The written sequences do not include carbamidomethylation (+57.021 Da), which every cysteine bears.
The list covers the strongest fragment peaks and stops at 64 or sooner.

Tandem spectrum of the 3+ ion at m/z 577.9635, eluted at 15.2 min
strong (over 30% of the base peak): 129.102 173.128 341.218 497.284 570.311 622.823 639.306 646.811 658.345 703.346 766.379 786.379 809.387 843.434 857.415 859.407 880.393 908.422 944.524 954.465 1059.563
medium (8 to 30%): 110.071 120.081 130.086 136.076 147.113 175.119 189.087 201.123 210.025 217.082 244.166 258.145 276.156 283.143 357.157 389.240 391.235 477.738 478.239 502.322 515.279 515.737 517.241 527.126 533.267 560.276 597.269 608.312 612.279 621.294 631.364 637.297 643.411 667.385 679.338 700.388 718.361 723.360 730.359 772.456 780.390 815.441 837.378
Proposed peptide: SLSEAGQDANKELLEK - firm, 99%
Modified residues: none
Molecular formula: C72H122N20O29
Calculated mass: 1730.8687 Da
Error: +0.0 ppm
Explained intensity: 31%
Bonds covered: 10 of 15
Source protein: Uncharacterized protein (PPAR00522_LOCUS13675, A0A7S0YIY4)
Neutral mass: 1730.869 Da
Residues whose order the peaks leave open: S1-L2, S3-E4, G6-Q7, A9-K11
Assigned peaks: 1059.563 [y9+], 658.345 [y12++], 173.128 [a2+], 944.524 [y8+], 766.379 [y14++], 622.823 [y11++], 129.102 [y1-H2O+], 631.364 [y5+], 201.123 [b2+], 147.113 [y1+], 276.156 [y2+], 258.145 [y2-H2O+], 389.240 [y3+], 502.322 [y4+], 130.086 [y1-NH3+]

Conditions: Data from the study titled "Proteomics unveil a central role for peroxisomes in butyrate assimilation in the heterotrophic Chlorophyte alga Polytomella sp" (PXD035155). Source species: Polytomella sp. SAG 198.80. Recorded for this sample: strain: SAG 198.80; material: cells; medium: HAP medium with acetate (1 gC/L); time: exponential growth phase. Enzyme: trypsin. Instrument | Q Exactive HF.